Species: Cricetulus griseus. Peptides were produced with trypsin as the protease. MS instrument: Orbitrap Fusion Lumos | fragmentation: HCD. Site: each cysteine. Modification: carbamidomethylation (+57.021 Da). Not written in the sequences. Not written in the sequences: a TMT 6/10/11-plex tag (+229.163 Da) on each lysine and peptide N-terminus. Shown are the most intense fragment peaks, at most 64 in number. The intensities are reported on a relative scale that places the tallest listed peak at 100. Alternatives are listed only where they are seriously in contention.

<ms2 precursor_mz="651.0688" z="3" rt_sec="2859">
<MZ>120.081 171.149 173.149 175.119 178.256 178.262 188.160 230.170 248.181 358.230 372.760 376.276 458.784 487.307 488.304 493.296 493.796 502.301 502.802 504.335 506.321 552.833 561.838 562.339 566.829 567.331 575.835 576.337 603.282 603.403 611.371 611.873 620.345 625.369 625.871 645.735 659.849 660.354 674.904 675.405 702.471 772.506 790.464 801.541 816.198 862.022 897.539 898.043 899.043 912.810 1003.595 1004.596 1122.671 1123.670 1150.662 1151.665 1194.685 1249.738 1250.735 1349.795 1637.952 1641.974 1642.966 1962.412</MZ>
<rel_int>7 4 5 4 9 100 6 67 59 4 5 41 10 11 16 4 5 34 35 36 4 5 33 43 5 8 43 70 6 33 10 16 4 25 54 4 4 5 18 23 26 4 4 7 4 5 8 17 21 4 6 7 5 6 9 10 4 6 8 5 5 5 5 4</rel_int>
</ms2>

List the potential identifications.
#1 GKGASGSFVVVQK - very high

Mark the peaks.
230.170: intact tag | 625.871: y10^2+ | 575.835: b8^2+ | 376.276: y1 | 504.335: y2 | 502.802: b7^2+ iso1 | 502.301: b7^2+ | 603.403: y3 | 702.471: y4 | 625.369: b9^2+ | 675.405: b10^2+ iso1 | 674.904: b10^2+ | 487.307: y2-17 | 458.784: b6^2+ | 1151.665: b8 iso1 | 1150.662: b8 | 1250.735: y10 | 1004.596: b7 iso1 | 120.081: imm F | 801.541: y5 | 1003.595: b7 | 1249.738: b9 | 1123.670: a8 iso1 | 566.829: b8-18^2+ | 1122.671: a8 | 772.506: b4 | 493.296: b7-18^2+

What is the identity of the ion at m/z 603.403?
Ion y3 is the peak at m/z 603.403: the last 3 residues (VQK), charge 1+.

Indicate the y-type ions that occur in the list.
y1, y2, y3, y4, y5 and y10.

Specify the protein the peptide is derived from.
Heterochromatin protein 1-binding protein 3 (Hp1bp3, G3I486), residues 221 to 233.

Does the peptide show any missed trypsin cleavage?
1, located after K2.